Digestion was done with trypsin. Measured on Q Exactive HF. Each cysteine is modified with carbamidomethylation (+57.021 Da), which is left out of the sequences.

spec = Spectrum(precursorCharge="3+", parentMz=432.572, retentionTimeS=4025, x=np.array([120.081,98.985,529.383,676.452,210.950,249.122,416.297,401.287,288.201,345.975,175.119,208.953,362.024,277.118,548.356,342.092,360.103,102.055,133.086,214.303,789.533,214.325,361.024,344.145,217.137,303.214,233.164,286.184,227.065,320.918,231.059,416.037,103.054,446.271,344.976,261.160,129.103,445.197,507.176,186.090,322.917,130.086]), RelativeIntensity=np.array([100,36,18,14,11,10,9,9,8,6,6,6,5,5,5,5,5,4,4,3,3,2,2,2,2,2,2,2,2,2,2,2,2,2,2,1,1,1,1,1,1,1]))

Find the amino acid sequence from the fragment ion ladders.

The precursor ion at m/z 432.572 carries charge 3+, so its neutral mass is 1294.694 Da.

y ions in order from the C-terminus, measured from water plus a proton (19.018):
y2 303.214: +284.196 = perhaps K + R (order unknown)
y3 416.297: +113.083 = L/I
y4 529.383: +113.086 = L/I
y5 676.452: +147.069 = F
y6 789.533: +113.081 = L/I
Beyond the last y ion, up to the whole peptide (MH+): 506.17 = an open gap

Series: b; read from: N-terminus; start: a proton (1.007):
b2 277.118: +276.111 = perhaps E + F (order unknown)
b4 507.176: +230.058 = maybe D + D

That gives [276.111][230.058]LFLL[284.196]; these steps do not settle the rest. L is written for L/I.

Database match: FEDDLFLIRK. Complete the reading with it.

276.111 Da is FE, whose residues add up to 276.111.
230.058 Da is DD, whose residues add up to 230.054.
284.196 Da is RK, whose residues add up to 284.196.
Whole peptide: calculated 1294.692 Da, measured 1294.694.

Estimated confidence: very strong, 99%
Annotation:
mz,ion
102.055,Imm-E
120.081,Imm-F
129.103,y1-18
130.086,y1-17
231.059,internal-DD
233.164,internal-LF-28
249.122,a2
261.160,internal-LF
277.118,b2
286.184,y2-17
303.214,y2
342.092,internal-EDD-18
344.145,internal-DDL
360.103,internal-EDD
416.297,y3
507.176,b4
529.383,y4
676.452,y5
789.533,y6